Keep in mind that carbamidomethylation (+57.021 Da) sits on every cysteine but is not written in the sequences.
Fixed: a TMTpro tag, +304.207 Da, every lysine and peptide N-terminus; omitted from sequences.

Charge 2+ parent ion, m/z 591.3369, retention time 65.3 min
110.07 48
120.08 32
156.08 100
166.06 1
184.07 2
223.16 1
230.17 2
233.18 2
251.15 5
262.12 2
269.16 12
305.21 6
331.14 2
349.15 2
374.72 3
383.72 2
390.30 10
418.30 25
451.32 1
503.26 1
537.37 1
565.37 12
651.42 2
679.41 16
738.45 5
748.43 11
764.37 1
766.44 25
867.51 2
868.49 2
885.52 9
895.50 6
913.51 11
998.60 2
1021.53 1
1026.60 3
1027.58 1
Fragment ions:
- y1, 156.08
- y2, 269.16
- y4, 503.26
- y6, 764.37
- b1, 418.30
- b2, 565.37
- b3, 679.41
- b4, 766.44
- b5, 913.51
- b6, 1026.60
- y2-H2O, 251.15
- b4-H2O, 748.43
- b5-H2O, 895.50
- a1, 390.30
- a2, 537.37
- a3, 651.42
- a4, 738.45
- a5, 885.52
- a6, 998.60
- FN internal, 262.12
- FNS-H2O internal, 331.14
- FNS internal, 349.15
- immonium H, 110.07
- immonium F, 120.08
- cleaved tag, 305.21
Ranking:
1) IFNSFLH | very high, 99%
Molecular formula: C51[13C]7H85N11[15N]2O13
Theoretical neutral mass: 1180.6565 Da
Error: +2.3 ppm
Share of listed intensity explained: 95%
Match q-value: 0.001
Species: Homo sapiens
Neutral mass: 1180.659 Da
Peptide ends: one end was not made by the enzyme

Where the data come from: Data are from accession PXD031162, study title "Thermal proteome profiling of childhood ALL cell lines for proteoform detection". Material from Homo sapiens was analysed. Recorded for this sample: material: cells; health: childhood B cell precursor acute lymphoblastic leukemia; extract: soluble protein after heat treatment; fraction: 55. Digestion enzyme: trypsin. MS2 spectra: HCD, acquired on Q Exactive HF.